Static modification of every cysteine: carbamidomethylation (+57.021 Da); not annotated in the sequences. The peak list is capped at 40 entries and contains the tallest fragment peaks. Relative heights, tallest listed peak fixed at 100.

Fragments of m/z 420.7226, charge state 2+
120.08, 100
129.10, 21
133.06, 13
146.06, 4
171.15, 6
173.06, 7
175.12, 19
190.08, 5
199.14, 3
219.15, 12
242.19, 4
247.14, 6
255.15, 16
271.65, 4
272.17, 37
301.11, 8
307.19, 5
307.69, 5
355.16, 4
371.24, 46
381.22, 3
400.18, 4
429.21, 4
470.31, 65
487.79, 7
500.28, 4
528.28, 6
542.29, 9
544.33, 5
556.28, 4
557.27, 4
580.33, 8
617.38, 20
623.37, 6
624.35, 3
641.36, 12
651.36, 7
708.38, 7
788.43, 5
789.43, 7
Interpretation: unidentified

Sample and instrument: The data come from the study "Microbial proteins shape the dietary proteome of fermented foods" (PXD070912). Protease: trypsin. Instrument and fragmentation method: Orbitrap Exploris 480, HCD.